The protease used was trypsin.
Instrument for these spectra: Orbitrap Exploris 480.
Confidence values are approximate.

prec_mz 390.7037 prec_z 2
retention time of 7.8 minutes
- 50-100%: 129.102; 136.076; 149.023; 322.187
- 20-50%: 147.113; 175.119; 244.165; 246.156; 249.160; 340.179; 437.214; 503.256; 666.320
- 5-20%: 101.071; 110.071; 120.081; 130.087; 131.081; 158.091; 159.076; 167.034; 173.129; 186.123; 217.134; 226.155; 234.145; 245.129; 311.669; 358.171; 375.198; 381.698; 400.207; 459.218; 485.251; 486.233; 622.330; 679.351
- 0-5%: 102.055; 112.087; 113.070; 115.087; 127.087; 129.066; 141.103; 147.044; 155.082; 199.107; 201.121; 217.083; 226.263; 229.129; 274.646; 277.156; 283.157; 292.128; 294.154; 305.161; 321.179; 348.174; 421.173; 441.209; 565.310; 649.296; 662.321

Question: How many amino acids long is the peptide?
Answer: Peptide length = 7 residues.

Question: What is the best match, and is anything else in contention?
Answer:
1. TGGKDFR | 0.99

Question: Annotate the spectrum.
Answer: 322.19 -> y2, 175.12 -> y1, 340.18 -> y6^2, 437.21 -> y3, 679.35 -> y6, 622.33 -> y5, 311.67 -> y5^2, 159.08 -> b2, 131.08 -> a2, 158.09 -> y1-NH3, 459.22 -> b5, 358.17 -> internal GGKD, 120.08 -> imm(F), 381.70 -> p-H2O^2, 283.16 -> y4^2, 565.31 -> y4, 274.65 -> y4-NH3^2, 112.09 -> imm(R-NH3), 441.21 -> b5-H2O, 305.16 -> y2-NH3, 662.32 -> y6-NH3

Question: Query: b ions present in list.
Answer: b2 and b5.